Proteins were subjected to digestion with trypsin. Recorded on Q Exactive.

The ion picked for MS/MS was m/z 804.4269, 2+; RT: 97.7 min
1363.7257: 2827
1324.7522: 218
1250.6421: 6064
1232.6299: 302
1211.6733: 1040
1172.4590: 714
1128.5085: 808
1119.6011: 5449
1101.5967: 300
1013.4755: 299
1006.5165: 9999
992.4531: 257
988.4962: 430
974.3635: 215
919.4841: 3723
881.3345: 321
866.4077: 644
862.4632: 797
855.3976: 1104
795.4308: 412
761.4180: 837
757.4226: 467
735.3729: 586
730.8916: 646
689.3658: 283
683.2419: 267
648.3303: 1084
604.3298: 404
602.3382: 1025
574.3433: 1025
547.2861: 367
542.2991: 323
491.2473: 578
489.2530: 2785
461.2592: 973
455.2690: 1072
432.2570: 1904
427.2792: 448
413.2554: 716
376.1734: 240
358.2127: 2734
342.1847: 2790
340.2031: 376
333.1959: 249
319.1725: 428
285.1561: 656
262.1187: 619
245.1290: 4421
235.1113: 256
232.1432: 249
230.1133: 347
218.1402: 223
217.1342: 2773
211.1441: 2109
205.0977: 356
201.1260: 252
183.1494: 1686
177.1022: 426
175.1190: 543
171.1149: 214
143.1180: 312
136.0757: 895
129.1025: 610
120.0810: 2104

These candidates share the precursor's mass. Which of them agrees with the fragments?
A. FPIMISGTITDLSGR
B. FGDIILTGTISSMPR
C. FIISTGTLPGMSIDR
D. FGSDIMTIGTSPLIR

Best fit: A
Matched ions (b and y): 19 for A, 3 for B, 2 for C and 3 for D.

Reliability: 99%
Interpreted peaks: 120.08 immonium F; 175.12 y1; 183.15 PI-CO internal; 211.14 PI internal; 217.13 a2; 218.14 a2 13C; 232.14 y2; 245.13 b2; 319.17 y3; 340.20 b3-H2O; 342.18 PIM internal; 358.21 b3; 432.26 y4; 455.27 PIMI internal; 461.26 a4; 489.25 b4; 542.30 PIMIS internal; 547.29 y5; 574.34 a5; 602.34 b5; 648.33 y6; 689.37 b6; 730.89 y14^2+; 761.42 y7; 862.46 y8; 919.48 y9; 1006.52 y10; 1101.60 y11-H2O; 1119.60 y11; 1232.63 y12-H2O; 1250.64 y12; 1363.73 y13
Likely co-fragmented peptide: TPHDEWDYAGINFMMLSEQK/3 at m/z 804.69, with 491.25 y4; 604.33 y5; 735.37 y6; 866.41 y7; 1013.48 y8; 1172.46 b10